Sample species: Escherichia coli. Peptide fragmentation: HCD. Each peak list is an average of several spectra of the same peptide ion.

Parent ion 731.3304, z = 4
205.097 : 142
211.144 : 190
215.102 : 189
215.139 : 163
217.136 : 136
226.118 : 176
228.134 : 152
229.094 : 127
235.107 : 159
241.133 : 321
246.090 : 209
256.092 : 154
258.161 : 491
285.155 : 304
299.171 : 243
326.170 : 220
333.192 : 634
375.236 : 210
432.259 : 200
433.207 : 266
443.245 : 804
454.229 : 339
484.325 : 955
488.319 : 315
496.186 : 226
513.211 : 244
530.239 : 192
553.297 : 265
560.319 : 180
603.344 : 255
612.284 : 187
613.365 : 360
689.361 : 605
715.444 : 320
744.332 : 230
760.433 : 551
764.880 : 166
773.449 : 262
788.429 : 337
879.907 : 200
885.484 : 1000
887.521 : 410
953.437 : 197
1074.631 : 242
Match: MNNGLVDASDFDDERN(deam)GWPVEQVWK (confidence 99%)
PTMs: deamidation on N16 | Theoretical neutral mass: 2921.2926 Da | Intensity explained: 48% | Backbone bonds with an ion: 12 of 24 | Stretches of unproven order: M1-N2, N3-L5, V6-D7, A8-D10, E14-W18, W24-K25
Peak labels: 885.48 y7, 443.25 y7^2, 333.19 y2, 689.36 y5, 454.23 internal PVEQ, 788.43 y6, 285.16 internal NGL, 553.30 internal PVEQV, 513.21 b5-17, 744.33 b7, 326.17 internal PVE, 246.09 b2, 879.91 y14^2, 432.26 y3, 953.44 y15^2, 530.24 b5, 612.28 b6-17, 560.32 y4, 764.88 y12^2